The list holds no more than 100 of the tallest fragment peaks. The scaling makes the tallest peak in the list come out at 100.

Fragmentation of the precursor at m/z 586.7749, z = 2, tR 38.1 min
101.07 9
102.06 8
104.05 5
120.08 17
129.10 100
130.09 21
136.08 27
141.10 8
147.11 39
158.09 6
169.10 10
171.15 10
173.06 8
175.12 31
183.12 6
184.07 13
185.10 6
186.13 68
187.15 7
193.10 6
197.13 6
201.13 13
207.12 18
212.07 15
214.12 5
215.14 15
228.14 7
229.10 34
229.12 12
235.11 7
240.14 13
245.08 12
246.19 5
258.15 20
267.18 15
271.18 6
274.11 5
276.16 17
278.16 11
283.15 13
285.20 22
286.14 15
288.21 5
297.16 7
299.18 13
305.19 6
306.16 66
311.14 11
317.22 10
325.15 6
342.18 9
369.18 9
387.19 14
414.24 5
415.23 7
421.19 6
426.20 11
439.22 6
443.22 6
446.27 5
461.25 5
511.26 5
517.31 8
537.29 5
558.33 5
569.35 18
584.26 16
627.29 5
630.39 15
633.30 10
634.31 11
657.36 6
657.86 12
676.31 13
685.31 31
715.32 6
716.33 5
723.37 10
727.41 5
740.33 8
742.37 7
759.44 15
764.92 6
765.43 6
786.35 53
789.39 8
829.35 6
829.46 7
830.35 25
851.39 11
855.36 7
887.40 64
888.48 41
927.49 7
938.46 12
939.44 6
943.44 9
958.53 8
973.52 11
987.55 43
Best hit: GDITTTYDMR, probability 99%
PTMs: none
Calculated mass: 1171.5179 Da
Neutral mass: 1171.535 Da
Cleavage: one end was not made by the enzyme
Marked peaks: {"104.05": "imm M", "136.08": "imm Y", "158.09": "y1-NH3", "173.06": "b2", "175.12": "y1", "258.15": "a3", "286.14": "b3", "306.16": "y2", "369.18": "b4-H2O", "387.19": "b4", "421.19": "y3", "584.26": "y4", "685.31": "y5", "786.35": "y6", "887.40": "y7"}

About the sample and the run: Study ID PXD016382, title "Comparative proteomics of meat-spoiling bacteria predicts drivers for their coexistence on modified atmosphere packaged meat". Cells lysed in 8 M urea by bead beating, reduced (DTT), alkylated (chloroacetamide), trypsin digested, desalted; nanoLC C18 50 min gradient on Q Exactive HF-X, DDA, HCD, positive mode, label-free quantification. Sample conditions: material: bacterial cells; medium: meat simulation medium; time: exponential growth phase. Enzymatic digestion was performed using trypsin. Acquisition: HCD on Q Exactive HF-X.